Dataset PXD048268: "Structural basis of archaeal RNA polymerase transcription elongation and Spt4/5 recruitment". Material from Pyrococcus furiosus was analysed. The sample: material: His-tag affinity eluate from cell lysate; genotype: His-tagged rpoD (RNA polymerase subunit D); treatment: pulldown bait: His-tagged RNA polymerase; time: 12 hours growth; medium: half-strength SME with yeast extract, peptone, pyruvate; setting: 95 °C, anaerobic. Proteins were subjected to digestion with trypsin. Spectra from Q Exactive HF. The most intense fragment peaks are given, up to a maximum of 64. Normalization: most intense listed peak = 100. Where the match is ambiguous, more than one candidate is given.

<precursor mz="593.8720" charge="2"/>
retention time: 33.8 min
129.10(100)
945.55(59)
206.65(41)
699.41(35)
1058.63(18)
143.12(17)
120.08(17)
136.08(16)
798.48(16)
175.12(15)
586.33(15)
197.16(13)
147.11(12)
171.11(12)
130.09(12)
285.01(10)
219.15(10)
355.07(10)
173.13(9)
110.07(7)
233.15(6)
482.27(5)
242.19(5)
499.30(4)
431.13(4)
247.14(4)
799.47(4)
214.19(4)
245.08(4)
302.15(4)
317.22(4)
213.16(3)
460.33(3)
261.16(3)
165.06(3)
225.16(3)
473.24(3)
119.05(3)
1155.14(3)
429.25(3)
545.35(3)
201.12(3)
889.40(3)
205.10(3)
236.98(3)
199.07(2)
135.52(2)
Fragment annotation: 175.12 -> y1, 499.30 -> y4, 586.33 -> y5, 699.41 -> y6, 798.48 -> y7, 945.55 -> y8, 1058.63 -> y9, 242.19 -> b2, 482.27 -> y4-NH3, 225.16 -> b2-NH3, 214.19 -> a2, 120.08 -> imm F
Sequence: KIFVLSPNIR
Chance of being right: 99%
Modified residues: none | Formula: C56H95N15O13 | Precursor mass error: +5.1 ppm | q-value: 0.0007 | Organism: Pyrococcus furiosus | Neutral mass: 1185.729 Da